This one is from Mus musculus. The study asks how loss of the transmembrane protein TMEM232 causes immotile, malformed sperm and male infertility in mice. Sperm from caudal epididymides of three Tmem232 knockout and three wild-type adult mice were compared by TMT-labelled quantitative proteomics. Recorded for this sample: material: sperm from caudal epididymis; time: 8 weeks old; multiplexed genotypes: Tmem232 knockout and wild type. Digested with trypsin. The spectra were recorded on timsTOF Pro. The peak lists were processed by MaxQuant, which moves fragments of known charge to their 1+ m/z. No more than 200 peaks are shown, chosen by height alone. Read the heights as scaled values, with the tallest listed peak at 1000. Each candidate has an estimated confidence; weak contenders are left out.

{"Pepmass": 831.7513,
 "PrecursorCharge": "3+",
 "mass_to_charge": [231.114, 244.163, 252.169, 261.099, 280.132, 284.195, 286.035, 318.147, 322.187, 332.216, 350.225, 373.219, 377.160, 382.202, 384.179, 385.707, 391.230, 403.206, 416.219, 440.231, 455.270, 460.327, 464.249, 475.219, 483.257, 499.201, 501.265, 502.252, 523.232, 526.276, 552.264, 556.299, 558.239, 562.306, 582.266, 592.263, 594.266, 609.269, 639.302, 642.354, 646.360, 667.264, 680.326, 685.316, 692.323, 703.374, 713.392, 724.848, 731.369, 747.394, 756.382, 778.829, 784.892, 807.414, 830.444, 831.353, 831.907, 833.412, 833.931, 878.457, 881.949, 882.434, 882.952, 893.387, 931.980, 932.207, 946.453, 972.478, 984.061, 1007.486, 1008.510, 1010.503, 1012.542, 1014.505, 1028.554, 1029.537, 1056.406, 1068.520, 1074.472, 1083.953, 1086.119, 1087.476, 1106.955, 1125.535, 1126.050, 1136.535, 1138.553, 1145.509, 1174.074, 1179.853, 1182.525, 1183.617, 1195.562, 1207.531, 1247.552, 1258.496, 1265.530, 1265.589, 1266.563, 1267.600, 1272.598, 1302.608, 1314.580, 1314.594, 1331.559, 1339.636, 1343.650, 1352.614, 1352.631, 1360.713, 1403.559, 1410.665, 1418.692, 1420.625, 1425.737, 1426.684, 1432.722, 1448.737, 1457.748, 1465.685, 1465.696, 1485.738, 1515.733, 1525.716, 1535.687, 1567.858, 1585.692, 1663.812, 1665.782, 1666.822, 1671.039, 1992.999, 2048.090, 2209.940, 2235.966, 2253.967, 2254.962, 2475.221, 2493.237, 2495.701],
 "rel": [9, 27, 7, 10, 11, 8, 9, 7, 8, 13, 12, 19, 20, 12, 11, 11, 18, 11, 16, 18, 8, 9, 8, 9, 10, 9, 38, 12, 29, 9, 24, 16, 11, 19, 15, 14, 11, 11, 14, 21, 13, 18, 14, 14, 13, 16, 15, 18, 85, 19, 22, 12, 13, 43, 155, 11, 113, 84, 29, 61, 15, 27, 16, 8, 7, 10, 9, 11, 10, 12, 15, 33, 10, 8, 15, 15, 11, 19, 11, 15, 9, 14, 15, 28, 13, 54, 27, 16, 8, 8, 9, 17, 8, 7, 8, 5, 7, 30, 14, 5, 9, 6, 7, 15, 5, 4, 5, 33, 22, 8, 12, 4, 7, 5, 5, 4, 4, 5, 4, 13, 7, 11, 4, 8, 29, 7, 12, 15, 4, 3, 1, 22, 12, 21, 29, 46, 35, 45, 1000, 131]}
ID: KGESVMVVPTLSEEEAKQC(cam)FPK
Probability: 0.99
Modifications: carbamidomethylation on C19 | Theoretical neutral mass: 2492.2291 Da | Error: +1.2 ppm | Intensity explained: 46% | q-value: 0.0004 | From protein: Peroxiredoxin-6 (Prdx6, O08709) | Protein positions: 183-204
Fragment annotation: [(244.163, "y2 +PK"), (391.230, "y3 +F"), (807.414, "y6 +KQC(cam)"), (878.457, "y7 +A"), (1007.486, "y8 +E"), (1136.535, "y9 +E"), (1265.589, "y10 +E"), (1352.614, "y11 +S"), (1465.685, "y12 +L"), (1663.812, "y14 +PT"), (881.949, "y15^2 +V"), (1992.999, "y17 +MV"), (501.265, "b5"), (731.369, "b7 +MV"), (464.249, "b9^2 +VP"), (1028.554, "b10 +T"), (1125.535, "b20^2"), (1174.074, "b21^2 +P"), (373.219, "y3-H2O"), (1247.552, "y10-H2O"), (724.848, "y12-NH3^2"), (384.179, "b4-H2O"), (483.257, "b5-H2O"), (562.306, "b11-H2O^2"), (703.374, "a7"), (2493.237, "p")]